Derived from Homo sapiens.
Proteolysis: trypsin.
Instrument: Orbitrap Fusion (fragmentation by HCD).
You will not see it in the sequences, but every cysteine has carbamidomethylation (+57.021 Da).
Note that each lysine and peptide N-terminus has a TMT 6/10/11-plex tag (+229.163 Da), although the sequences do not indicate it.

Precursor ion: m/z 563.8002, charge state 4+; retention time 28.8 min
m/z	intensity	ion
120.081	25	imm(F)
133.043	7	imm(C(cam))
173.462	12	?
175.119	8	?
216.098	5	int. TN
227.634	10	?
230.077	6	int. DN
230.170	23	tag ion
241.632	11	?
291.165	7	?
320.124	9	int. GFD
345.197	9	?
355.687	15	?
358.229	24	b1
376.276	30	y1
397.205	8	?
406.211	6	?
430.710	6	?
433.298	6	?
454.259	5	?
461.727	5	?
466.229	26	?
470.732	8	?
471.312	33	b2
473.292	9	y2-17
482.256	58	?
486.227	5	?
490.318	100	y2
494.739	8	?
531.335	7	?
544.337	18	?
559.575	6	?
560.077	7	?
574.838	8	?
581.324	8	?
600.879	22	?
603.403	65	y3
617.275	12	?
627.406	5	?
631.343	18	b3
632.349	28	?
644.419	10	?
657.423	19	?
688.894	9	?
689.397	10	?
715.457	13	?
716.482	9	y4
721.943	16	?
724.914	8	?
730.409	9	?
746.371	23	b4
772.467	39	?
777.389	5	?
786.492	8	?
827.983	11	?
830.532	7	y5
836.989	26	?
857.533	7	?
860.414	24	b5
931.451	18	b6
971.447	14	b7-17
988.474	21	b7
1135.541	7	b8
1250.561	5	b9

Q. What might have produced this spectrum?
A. QLCDNAGFDATNILNK, 0.99

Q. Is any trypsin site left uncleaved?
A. No missed sites.